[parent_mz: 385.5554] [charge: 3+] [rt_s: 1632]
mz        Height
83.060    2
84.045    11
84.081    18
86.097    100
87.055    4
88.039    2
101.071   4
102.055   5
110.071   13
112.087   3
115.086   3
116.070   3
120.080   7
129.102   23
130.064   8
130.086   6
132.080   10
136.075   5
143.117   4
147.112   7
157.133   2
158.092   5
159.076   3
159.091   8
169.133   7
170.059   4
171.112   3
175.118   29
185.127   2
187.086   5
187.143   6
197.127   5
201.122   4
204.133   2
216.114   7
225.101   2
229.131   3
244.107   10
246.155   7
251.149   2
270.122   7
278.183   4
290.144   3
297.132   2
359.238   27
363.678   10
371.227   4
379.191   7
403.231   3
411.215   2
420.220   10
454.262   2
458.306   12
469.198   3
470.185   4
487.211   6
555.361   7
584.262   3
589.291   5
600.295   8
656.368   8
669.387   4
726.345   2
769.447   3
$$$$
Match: NDKELPVLAR
Estimated confidence: 0.99
Other candidates: nothing close
Modified residues: none
Monoisotopic mass: 1153.6455 Da
Error: -1.0 ppm
Share of listed intensity explained: 57%
Backbone bonds with an ion: 6 of 9
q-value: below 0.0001
Species: Phaeodactylum tricornutum
Residues whose order the peaks leave open: N1-E4
What each peak is: 84.045 [imm(E-H2O)] | 84.081 [imm(K-NH3)] | 86.097 [imm(L/I)] | 87.055 [a1] | 88.039 [imm(D)] | 102.055 [imm(E)] | 112.087 [imm(R-NH3)] | 157.133 [int LA-CO] | 158.092 [y1-NH3] | 169.133 [int PV-CO] | 175.118 [y1] | 185.127 [int LA] | 197.127 [int PV] | 229.131 [y2-NH3] | 244.107 [b4 2+] | 246.155 [y2] | 278.183 [y5 2+] | 359.238 [y3] | 371.227 [int KEL] | 458.306 [y4] | 469.198 [b4-H2O] | 470.185 [b4-NH3] | 487.211 [b4] | 555.361 [y5] | 600.295 [b5]

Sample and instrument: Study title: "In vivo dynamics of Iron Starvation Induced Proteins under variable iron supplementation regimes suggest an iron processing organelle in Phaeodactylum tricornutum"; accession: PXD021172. Source organism: Phaeodactylum tricornutum. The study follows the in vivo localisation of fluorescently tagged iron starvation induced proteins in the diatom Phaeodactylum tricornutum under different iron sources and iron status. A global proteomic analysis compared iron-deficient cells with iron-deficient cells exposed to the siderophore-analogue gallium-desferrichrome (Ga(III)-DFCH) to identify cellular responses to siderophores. Sample conditions: material: cells. Protease for the digest: trypsin. Instrument for these spectra: Q Exactive Plus.